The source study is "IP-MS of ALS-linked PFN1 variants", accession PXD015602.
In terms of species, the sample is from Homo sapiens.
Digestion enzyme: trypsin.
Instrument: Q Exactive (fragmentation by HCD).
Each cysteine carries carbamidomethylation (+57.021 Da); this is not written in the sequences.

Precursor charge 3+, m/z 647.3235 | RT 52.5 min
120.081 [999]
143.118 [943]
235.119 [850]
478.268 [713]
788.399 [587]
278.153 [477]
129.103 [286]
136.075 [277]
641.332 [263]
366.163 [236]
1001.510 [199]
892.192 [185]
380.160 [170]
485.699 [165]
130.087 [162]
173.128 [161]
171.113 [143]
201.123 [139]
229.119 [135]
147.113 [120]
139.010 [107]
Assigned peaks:
120.081  Imm-F
129.103  y1-H2O
130.087  y1-NH3
136.075  Imm-Y
143.118  a2
147.113  y1
171.113  b2
173.128  internal SI-CO
201.123  internal SI
235.119  internal PH
278.153  y2
478.268  y4
641.332  y5
788.399  y6
1001.510  y9
Peptide: GLPHMFQQGGVFYSIMK - 90%
Formula: C90H134N22O22S2 | Intensity explained: 86% | From protein: Deubiquitinating protein VCPIP1 (VCPIP1, Q96JH7) | Protein positions: 913-929 | Precursor neutral mass: 1938.949 Da | Order not shown by the fragments: G1-L2, P3-Q8, G9-V11, S14-I15